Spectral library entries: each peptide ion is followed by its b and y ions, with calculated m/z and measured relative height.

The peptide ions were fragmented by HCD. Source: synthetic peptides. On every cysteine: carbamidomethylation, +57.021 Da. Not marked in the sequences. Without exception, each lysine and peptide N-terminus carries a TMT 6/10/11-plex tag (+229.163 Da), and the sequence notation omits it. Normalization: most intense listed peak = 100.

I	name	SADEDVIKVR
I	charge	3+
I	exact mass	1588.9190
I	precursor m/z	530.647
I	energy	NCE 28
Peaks
(175.119, 10%) = y1
(422.303, 100%) = y5^2+
(479.816, 10%) = y6^2+
(503.266, 19%) = b3
(544.337, 42%) = y7^2+
(632.309, 4%) = b4
(658.877, 8%) = b8^2+
(708.411, 12%) = b9^2+
(747.336, 33%) = b5
(846.404, 2%) = b6

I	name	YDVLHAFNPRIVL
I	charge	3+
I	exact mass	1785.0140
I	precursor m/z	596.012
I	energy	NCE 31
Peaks
(429.240, 92%) = b5^2+
(464.758, 46%) = b6^2+
(508.260, 25%) = b2
(533.811, 38%) = y9^2+
(538.292, 8%) = b7^2+
(595.314, 12%) = b8^2+
(597.408, 29%) = y5
(607.329, 42%) = b3
(639.888, 4%) = y11^2+
(711.451, 25%) = y6
(720.413, 100%) = b4
(778.433, 4%) = b11^2+
(827.967, 4%) = b12^2+
(858.520, 58%) = y7
(929.557, 62%) = y8
(1066.616, 8%) = y9

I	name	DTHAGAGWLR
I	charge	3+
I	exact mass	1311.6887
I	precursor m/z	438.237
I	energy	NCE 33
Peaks
(175.119, 39%) = y1
(288.203, 7%) = y2
(292.156, 100%) = b3^2+
(327.674, 21%) = b4^2+
(345.197, 38%) = b1
(356.185, 34%) = b5^2+
(391.703, 7%) = b6^2+
(420.214, 9%) = b7^2+
(434.233, 6%) = y8^2+
(446.245, 51%) = b2
(474.282, 4%) = y3
(484.757, 5%) = y9^2+
(513.254, 2%) = b8^2+
(531.304, 25%) = y4
(583.304, 14%) = b3
(602.341, 15%) = y5
(659.362, 60%) = y6
(730.399, 39%) = y7
(839.421, 1%) = b7

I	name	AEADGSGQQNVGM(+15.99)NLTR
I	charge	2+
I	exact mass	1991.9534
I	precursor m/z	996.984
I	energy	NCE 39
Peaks
(175.119, 24%) = y1
(276.167, 7%) = y2
(301.207, 32%) = b1
(389.251, 5%) = y3
(430.250, 49%) = b2
(501.287, 21%) = b3
(503.294, 12%) = y4
(616.314, 100%) = b4
(673.335, 11%) = b5
(707.350, 3%) = y6
(760.367, 15%) = b6
(817.389, 8%) = b7
(945.448, 16%) = b8
(1073.506, 8%) = b9
(1187.549, 13%) = b10
(1286.617, 6%) = b11
(1343.639, 3%) = b12
(1377.654, 3%) = y13

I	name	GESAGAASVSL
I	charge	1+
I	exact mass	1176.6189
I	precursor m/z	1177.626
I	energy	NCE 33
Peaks
(219.134, 3%) = y2
(287.192, 9%) = b1
(416.234, 32%) = b2
(503.266, 30%) = b3
(574.303, 40%) = b4
(631.325, 50%) = b5
(702.362, 86%) = b6
(773.399, 77%) = b7
(860.431, 100%) = b8
(959.500, 47%) = b9
(1046.532, 25%) = b10

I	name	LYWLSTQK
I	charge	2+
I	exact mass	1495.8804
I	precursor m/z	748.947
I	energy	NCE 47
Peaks
(343.254, 100%) = b1
(376.276, 28%) = y1
(504.334, 11%) = y2
(506.318, 62%) = b2
(605.382, 9%) = y3
(692.414, 38%) = y4
(805.498, 11%) = y5
(892.513, 2%) = b5
(991.577, 1%) = y6